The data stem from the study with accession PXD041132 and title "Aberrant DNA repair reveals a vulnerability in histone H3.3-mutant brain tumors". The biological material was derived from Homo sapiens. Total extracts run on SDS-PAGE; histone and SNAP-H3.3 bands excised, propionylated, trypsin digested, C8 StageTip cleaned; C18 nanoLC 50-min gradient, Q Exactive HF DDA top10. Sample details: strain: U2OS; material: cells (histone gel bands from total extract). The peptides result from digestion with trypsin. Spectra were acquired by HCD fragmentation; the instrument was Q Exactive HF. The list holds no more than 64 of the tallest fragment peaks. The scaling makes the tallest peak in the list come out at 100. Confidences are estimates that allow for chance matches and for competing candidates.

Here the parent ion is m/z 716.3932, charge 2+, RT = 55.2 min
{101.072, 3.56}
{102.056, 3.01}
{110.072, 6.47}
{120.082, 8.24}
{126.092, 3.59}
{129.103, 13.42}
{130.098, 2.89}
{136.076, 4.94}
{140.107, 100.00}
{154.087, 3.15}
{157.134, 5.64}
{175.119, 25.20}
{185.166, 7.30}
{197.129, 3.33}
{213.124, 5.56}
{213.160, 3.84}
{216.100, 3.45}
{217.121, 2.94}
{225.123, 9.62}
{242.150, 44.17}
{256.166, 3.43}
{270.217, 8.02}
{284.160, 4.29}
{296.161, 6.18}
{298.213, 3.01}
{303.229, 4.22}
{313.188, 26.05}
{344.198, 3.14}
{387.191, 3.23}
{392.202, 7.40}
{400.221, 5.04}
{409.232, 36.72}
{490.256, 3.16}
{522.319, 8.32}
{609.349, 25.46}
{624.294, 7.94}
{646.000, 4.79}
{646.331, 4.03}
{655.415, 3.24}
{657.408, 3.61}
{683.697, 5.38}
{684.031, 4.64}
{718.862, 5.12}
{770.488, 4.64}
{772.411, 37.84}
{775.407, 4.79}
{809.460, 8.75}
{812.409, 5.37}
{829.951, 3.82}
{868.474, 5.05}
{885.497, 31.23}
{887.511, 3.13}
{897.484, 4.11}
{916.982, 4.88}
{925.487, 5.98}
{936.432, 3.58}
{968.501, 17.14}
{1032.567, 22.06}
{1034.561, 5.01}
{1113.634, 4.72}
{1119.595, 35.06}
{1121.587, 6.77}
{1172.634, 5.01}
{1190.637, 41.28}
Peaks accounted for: 110.072 Imm-H | 120.082 Imm-F | 136.076 Imm-Y | 175.119 y1 | 225.123 b2-NH3 | 242.150 b2 | 256.166 internal K[Propionyl]A | 296.161 b3-NH3 | 313.188 b3 | 392.202 y3-NH3 | 400.221 b4 | 409.232 y3 | 522.319 y4 | 609.349 y5 | 772.411 y6 | 868.474 y7-NH3 | 885.497 y7 | 1032.567 y8 | 1119.595 y9 | 1172.634 y10-H2O | 1190.637 y10
Shortlist:
#1 GK[Propionyl]ASFLYSLPHR 0.90
Modified residues: propionylation on K2; Chemical formula: C67H102N18O17; Explained intensity: 56%; Backbone bonds with an ion: 9 of 11; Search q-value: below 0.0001; Protein match: DNA damage-binding protein 2 (DDB2, Q92466); Position in protein: 277-288; Taxon: Homo sapiens; Precursor neutral mass: 1430.772 Da; Order taken from the database: G1-K2, P10-H11